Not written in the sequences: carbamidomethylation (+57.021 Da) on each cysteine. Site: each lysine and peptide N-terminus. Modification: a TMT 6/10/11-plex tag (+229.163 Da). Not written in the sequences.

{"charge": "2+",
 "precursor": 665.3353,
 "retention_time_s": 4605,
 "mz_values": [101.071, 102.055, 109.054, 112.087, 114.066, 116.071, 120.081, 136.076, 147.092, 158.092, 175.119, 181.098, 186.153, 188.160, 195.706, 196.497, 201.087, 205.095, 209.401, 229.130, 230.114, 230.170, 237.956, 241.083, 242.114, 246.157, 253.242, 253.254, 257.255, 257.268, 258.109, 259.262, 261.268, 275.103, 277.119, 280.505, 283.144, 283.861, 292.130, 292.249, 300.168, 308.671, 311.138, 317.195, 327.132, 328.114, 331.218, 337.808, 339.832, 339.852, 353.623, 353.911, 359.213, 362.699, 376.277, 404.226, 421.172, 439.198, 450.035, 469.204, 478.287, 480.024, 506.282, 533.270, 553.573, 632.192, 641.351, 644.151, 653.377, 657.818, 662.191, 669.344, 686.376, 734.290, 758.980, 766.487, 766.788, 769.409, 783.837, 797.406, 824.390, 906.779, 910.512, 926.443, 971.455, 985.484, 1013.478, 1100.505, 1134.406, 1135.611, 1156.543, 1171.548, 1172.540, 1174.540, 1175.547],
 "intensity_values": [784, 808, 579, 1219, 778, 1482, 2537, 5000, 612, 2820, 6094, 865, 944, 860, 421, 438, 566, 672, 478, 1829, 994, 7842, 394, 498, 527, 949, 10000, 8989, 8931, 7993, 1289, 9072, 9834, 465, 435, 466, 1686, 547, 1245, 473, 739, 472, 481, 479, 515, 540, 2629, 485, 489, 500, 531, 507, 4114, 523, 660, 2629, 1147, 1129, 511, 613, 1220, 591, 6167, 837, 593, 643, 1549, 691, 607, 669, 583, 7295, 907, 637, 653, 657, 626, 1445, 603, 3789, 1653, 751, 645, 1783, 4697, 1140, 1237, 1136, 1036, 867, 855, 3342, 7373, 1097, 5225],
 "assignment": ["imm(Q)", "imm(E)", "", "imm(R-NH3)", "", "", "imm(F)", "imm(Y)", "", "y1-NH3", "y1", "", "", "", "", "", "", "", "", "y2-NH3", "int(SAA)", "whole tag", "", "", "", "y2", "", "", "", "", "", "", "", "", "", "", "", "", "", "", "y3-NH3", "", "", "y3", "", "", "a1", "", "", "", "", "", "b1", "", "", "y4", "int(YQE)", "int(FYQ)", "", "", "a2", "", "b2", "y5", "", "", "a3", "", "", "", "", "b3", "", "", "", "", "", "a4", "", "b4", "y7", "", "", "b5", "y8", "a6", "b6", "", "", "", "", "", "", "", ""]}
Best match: EFYQESAAR [secure, 99%]
Modified residues: only the fixed ones
Molecular formula: C56[13C]4H89N14[15N]O19
Precursor mass error: -0.2 ppm
Bonds covered: 8 of 8
Organism: Mytilus galloprovincialis

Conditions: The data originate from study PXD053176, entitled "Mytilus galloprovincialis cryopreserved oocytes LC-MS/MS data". The sample analysed here came from Mytilus galloprovincialis. Experimental condition: material: oocytes; multiplexed conditions: seawater control, DMSO 1.5 M, ethylene glycol 1.5 M, each cryoprotectant with flash freezing or monitored slow freezing; fraction: 2. The protein sample was treated with trypsin for digestion. Analysis was carried out on LTQ Orbitrap Elite.